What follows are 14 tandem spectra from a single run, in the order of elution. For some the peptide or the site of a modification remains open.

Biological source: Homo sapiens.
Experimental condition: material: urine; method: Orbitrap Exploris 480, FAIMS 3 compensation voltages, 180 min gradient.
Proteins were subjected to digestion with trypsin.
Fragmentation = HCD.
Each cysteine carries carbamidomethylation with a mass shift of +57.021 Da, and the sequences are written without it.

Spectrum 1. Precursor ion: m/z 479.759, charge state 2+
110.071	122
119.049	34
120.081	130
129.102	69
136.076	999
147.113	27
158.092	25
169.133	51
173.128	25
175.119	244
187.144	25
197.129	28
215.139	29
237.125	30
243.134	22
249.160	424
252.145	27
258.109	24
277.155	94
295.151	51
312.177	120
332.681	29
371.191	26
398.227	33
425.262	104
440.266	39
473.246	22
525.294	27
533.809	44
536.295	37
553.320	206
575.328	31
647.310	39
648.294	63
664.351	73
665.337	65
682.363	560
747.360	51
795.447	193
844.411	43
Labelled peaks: [(136.076, "Imm-Y"), (682.363, "y5"), (249.160, "a2"), (175.119, "y1"), (553.320, "y4"), (795.447, "y6"), (110.071, "Imm-H"), (277.155, "b2"), (664.351, "y5-H2O"), (665.337, "y5-NH3"), (536.295, "y4-NH3"), (398.227, "y6++"), (215.139, "internal LE-CO"), (332.681, "y5-H2O++"), (158.092, "y1-NH3"), (243.134, "internal LE")]
Candidates, best first:
  YLEHQLR | 65%
  none of these | 35%

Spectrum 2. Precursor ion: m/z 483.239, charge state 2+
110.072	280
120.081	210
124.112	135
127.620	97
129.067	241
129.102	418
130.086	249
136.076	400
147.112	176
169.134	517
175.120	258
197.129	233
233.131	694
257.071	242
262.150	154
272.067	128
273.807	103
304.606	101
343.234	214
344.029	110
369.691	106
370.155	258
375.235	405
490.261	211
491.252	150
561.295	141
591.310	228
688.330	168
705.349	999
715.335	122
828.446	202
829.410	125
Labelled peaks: [(705.349, "y6"), (233.131, "a2"), (375.235, "y3"), (175.120, "y1"), (197.129, "b2-CH4SO"), (591.310, "y5"), (490.261, "y4"), (688.330, "y6-NH3"), (262.150, "y2")]
Candidates, best first:
  M[+15.9949]INTDLSR | 98%
Calculated mass: 964.4648 Da
Matched intensity: 41%
Cleavages seen: 6 of 7
Residues the ladder does not order: M1-I2

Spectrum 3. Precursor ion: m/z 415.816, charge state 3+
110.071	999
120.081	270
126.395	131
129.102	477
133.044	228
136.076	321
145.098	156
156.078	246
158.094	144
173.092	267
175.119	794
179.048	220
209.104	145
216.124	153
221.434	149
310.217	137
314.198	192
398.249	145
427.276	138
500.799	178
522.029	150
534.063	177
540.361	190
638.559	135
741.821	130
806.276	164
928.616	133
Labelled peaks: -
Candidates, best first: no peptide assigned

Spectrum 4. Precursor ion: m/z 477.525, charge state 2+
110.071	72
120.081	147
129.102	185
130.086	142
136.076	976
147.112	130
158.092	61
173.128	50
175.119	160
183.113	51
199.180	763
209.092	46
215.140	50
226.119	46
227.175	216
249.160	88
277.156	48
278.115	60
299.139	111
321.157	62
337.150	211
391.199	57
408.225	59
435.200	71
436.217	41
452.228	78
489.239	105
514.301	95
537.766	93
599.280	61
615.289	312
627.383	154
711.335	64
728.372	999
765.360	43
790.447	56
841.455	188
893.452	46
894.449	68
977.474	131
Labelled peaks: -
Candidates, best first: not identified

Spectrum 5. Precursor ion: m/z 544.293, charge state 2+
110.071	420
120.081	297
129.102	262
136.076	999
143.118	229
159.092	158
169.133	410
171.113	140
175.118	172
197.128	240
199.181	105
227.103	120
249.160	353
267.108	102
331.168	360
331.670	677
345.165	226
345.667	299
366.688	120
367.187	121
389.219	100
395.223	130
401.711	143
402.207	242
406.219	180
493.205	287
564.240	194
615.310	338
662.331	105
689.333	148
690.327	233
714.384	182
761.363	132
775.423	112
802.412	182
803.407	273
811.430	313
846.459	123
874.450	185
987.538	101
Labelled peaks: [(136.076, "Imm-Y"), (249.160, "a2"), (615.310, "y5"), (811.430, "y7"), (120.081, "Imm-F"), (129.102, "y1-H2O"), (714.384, "y6"), (406.219, "y7++"), (395.223, "y3")]
Candidates, best first:
  IYPVGYFTK | 65%
  none of these | 35%

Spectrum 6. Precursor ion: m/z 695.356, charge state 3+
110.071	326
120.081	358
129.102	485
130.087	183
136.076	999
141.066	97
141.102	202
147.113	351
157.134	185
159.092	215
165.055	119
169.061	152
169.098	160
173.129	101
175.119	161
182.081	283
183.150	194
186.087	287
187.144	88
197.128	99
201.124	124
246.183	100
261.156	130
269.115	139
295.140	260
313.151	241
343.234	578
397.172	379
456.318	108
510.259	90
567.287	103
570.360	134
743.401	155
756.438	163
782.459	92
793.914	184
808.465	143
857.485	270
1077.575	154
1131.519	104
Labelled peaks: [(136.076, "Imm-Y"), (343.234, "y3"), (129.102, "y1-H2O"), (397.172, "internal PPSD"), (147.113, "y1"), (186.087, "b2"), (857.485, "y7"), (295.140, "internal PSQ-H2O"), (313.151, "internal PSQ"), (159.092, "Imm-W"), (793.914, "y14++"), (130.087, "y1-NH3"), (756.438, "y6"), (1077.575, "y9"), (169.061, "b2-NH3"), (570.360, "y5"), (456.318, "y4"), (246.183, "y2"), (197.128, "internal PV"), (510.259, "internal PPSDL")]
Candidates, best first:
  ANPSQPPSDLGYTWNIPVK | 99%
Calculated mass: 2083.0375 Da
Matched intensity: 62%
Cleavages seen: 10 of 18
Residues the ladder does not order: A1-N2, P3-Q5, P6-L10, G11-Y12

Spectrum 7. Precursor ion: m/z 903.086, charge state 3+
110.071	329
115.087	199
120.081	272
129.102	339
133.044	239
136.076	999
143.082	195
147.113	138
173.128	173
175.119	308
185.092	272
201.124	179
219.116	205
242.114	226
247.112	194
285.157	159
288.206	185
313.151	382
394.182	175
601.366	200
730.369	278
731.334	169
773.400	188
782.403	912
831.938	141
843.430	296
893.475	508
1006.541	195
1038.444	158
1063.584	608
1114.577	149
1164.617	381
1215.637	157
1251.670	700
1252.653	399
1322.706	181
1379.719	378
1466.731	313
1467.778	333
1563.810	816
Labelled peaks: -
Candidates, best first: not identified
Seems to contain ions of: AAVPSGASTGIYEALELR, 2+, precursor 902.98. Ions: b2 143.082, y1 175.119, y2 288.206, y5 601.366, y7 893.475, y9 1063.584, y13 1379.719, y15 1563.810

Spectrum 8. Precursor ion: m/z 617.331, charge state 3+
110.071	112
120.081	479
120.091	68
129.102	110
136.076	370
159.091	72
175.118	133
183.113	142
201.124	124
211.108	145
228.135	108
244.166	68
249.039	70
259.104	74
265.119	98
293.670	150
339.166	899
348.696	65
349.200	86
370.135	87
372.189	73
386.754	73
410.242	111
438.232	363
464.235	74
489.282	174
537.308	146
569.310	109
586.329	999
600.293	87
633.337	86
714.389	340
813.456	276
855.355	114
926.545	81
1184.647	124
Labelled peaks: -
Candidates, best first: no peptide assigned

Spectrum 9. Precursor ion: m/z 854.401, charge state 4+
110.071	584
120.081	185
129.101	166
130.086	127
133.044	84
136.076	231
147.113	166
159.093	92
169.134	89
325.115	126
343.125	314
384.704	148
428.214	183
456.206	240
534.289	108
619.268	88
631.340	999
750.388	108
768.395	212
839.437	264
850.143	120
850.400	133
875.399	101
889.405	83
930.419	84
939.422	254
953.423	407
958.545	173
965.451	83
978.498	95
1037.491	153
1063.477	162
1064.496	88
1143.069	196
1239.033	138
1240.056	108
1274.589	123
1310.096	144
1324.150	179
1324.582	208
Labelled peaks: -
Candidates, best first: unidentified

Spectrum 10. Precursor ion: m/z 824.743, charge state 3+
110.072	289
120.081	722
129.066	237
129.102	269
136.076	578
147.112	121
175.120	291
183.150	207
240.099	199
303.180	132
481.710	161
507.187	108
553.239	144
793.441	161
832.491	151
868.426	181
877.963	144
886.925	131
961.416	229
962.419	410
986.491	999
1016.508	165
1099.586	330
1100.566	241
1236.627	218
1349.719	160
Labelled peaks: [(986.491, "y8"), (120.081, "Imm-F"), (136.076, "Imm-Y"), (1099.586, "y9"), (175.120, "y1"), (110.072, "Imm-H"), (1236.627, "y10"), (240.099, "b2-H2O"), (1349.719, "y11"), (553.239, "b5-H2O"), (877.963, "y14++"), (303.180, "y2")]
Candidates, best first:
  EQQNAFYEILHLPNLTEEQR | 90%
Calculated mass: 2471.2081 Da
Matched intensity: 60%
Cleavages seen: 7 of 19
Residues the ladder does not order: E1-F6, Y7-I9, P13-E18

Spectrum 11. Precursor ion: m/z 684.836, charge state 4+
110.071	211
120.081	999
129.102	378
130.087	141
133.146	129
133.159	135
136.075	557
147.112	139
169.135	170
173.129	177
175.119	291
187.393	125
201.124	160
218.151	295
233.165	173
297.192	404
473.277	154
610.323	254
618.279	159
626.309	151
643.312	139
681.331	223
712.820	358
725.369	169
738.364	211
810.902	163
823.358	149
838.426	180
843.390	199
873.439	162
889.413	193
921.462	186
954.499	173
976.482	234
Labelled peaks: -
Candidates, best first: no reliable match

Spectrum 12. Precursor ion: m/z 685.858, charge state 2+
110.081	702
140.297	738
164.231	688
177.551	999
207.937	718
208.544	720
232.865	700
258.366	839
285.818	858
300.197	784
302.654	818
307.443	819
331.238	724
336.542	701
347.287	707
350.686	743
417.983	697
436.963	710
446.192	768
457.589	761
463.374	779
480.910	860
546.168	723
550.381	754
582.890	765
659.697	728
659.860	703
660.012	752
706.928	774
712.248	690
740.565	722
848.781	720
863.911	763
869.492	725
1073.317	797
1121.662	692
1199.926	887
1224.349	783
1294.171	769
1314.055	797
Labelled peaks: -
Candidates, best first: unknown

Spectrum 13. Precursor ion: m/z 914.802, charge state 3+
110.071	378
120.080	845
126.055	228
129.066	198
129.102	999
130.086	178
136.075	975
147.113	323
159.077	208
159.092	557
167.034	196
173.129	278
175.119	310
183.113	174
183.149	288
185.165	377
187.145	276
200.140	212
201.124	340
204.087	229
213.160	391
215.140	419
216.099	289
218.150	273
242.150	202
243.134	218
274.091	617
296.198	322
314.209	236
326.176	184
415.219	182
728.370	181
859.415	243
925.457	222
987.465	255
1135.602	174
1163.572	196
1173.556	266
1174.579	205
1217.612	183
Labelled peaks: [(129.102, "y1-H2O"), (120.080, "Imm-F"), (159.092, "Imm-W"), (213.160, "b2"), (185.165, "a2"), (201.124, "y2-NH3"), (147.113, "y1"), (296.198, "b3-H2O"), (218.150, "y2"), (1173.556, "y9"), (987.465, "y8"), (859.415, "y7"), (314.209, "b3"), (200.140, "y2-H2O"), (415.219, "internal TIAE"), (728.370, "y6"), (130.086, "y1-NH3"), (183.113, "y3++")]
Candidates, best first:
  IVTIAEPFNTELQLWQMESFFAK | 90%
Calculated mass: 2741.3775 Da
Matched intensity: 50%
Cleavages seen: 9 of 22
Residues the ladder does not order: I1-V2, I4-L14, E18-F20

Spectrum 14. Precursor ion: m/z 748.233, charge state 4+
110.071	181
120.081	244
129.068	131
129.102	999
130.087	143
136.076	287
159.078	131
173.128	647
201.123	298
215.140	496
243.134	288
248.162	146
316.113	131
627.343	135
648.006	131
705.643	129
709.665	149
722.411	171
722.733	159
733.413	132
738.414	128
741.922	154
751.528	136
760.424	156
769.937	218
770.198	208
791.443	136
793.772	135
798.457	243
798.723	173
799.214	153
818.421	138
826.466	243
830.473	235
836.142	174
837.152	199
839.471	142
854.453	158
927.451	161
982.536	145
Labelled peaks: -
Candidates, best first: none found